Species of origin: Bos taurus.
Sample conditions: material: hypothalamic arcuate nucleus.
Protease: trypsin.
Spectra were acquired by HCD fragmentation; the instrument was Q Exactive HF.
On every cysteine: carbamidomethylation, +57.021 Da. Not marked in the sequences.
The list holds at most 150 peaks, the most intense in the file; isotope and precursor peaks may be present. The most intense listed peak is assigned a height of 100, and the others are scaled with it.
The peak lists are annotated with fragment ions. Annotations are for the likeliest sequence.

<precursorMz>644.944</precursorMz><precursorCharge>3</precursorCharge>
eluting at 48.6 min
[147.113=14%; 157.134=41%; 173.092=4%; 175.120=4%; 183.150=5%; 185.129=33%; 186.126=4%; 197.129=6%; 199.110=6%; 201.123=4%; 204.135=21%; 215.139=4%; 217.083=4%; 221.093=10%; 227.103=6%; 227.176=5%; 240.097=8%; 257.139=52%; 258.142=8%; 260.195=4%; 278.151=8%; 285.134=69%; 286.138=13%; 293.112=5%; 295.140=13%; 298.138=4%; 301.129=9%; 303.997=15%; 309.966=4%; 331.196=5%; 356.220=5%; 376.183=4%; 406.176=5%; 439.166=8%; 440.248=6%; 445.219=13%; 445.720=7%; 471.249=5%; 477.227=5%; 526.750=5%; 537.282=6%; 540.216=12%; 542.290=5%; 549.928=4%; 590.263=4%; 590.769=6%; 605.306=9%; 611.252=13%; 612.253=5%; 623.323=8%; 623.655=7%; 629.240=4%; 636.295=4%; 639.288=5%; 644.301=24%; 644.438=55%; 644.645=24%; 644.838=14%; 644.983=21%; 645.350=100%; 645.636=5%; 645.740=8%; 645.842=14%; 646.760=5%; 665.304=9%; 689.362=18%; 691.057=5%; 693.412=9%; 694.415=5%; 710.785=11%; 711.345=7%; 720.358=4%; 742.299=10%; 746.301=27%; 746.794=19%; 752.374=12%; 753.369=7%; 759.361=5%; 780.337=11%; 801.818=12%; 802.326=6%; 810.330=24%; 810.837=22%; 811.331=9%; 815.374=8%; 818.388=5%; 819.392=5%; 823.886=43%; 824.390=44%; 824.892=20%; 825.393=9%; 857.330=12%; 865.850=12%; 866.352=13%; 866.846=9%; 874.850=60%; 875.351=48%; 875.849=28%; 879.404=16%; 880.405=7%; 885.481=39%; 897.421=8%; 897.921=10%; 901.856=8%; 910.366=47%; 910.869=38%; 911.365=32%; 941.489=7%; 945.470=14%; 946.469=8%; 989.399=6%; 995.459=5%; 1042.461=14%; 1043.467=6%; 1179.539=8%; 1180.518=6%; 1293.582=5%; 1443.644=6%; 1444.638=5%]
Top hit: none found